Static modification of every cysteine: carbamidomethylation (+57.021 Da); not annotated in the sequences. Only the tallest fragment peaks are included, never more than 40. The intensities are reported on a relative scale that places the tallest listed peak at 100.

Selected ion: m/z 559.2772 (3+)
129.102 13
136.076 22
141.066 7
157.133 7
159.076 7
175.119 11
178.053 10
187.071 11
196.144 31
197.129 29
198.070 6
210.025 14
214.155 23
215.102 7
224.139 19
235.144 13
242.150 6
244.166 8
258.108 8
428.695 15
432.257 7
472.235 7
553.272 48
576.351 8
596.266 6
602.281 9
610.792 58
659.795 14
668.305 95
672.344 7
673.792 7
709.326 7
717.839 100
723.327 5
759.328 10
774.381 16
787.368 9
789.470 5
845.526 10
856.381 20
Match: QLVDNYRDSH[+15.9949]LGSR
Confidence in the match: leaning
Alternative assignments: none
Measured neutral mass: 1674.810 Da
Ion assignments:
129.102 13 ?
136.076 22 imm. Y
141.066 7 ?
157.133 7 ?
159.076 7 ?
175.119 11 y1
178.053 10 ?
187.071 11 ?
196.144 31 ?
197.129 29 ?
198.070 6 ?
210.025 14 ?
214.155 23 a2
215.102 7 VD internal
224.139 19 b2-H2O
235.144 13 ?
242.150 6 b2
244.166 8 ?
258.108 8 ?
428.695 15 ?
432.257 7 y4
472.235 7 y8²⁺
553.272 48 prec-H2O³⁺
576.351 8 ?
596.266 6 ?
602.281 9 y10-NH3²⁺
610.792 58 y10²⁺
659.795 14 y11-NH3²⁺
668.305 95 y11²⁺
672.344 7 y6
673.792 7 ?
709.326 7 y12-NH3²⁺
717.839 100 y12²⁺
723.327 5 ?
759.328 10 ?
774.381 16 y13²⁺
787.368 9 y7
789.470 5 ?
845.526 10 ?
856.381 20 ?

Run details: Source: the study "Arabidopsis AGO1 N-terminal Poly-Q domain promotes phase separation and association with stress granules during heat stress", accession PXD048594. This sample is of Arabidopsis thaliana origin. Conditions of this sample: material: seedlings, GFP immunoprecipitate. The protein sample was treated with trypsin for digestion. Note that the instrument was Q Exactive Plus.